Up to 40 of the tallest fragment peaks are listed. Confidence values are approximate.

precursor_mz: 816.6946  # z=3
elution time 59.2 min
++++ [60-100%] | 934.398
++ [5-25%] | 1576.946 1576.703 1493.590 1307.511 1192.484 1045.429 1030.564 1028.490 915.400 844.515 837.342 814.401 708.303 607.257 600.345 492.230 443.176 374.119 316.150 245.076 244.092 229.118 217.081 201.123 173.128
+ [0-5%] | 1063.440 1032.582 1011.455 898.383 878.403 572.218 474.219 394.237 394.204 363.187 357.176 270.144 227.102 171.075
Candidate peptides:
1. SLDIDQNELLDEEPETDESEK [0.99]
PTMs: none; Elemental formula: C100H158N24O47; Monoisotopic mass: 2447.0711 Da; Precursor error: -3.7 ppm; Explained intensity: 75%; Bonds covered: 13 of 20; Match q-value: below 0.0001; Order not fixed by the main ion series: S1-L2, I4-E8, S19-K21
Fragment annotation:
| m/z | ion |
|---|---|
| 173.128 | a2 |
| 201.123 | b2 |
| 217.081 | internal TD |
| 227.102 | internal EP |
| 229.118 | internal LD |
| 244.092 | internal DQ |
| 245.076 | internal DE |
| 316.150 | b3 |
| 357.176 | internal IDQ |
| 363.187 | y3 |
| 374.119 | internal DEE |
| 443.176 | internal PETD |
| 474.219 | y4-H2O |
| 492.230 | y4 |
| 572.218 | internal PETDE |
| 607.257 | y5 |
| 708.303 | y6 |
| 837.342 | y7 |
| 898.383 | b8-NH3 |
| 915.400 | b8 |
| 934.398 | y8 |
| 1011.455 | b9-NH3 |
| 1028.490 | b9 |
| 1045.429 | y9-H2O |
| 1063.440 | y9 |
| 1192.484 | y10 |
| 1307.511 | y11 |

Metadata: Organism(s): Schistosoma mansoni. Sample conditions: material: esophageal fragment of adult worm; time: adult, 45 days after mouse infection. Protease: trypsin. The spectra were recorded on Q Exactive HF.